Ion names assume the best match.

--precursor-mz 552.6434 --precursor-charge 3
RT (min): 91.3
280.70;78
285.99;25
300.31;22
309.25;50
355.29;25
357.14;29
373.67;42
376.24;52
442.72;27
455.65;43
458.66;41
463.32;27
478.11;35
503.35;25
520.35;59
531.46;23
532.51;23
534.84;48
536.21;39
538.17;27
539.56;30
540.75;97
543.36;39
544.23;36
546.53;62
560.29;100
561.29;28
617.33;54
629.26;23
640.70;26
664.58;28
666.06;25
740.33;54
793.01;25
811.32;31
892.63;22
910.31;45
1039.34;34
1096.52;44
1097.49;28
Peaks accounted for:
376.24 y1
463.32 y2
560.29 y3
280.70 y3²⁺
617.33 y4
309.25 y4²⁺
373.67 y5²⁺
458.66 y7²⁺
664.58 y12²⁺
740.33 b9
811.32 b10
910.31 b11
455.65 b11²⁺
1039.34 b12
520.35 b12²⁺
1096.52 b13
640.70 b15²⁺
538.17 b7-H2O
546.53 p-H2O³⁺
561.29 y3 isotope
1097.49 b13 isotope
Putative peptide: EAGAGGLAIAVEGPSK[TMT6plex] (confidence 0.99)
Calculated mass: 1654.9093 Da
Explained intensity: 61%
Backbone bonds with an ion: 8 of 15
Taxon: Homo sapiens
Measured neutral mass: 1654.908 Da
Stretches of unproven order: E1-A4, G5-I9

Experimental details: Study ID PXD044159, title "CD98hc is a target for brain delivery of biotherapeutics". The sample derives from Homo sapiens. The protease here was trypsin. Spectra from Orbitrap Fusion, fragmentation method CID. Fragments were measured at unit resolution, so match them within 0.5 m/z.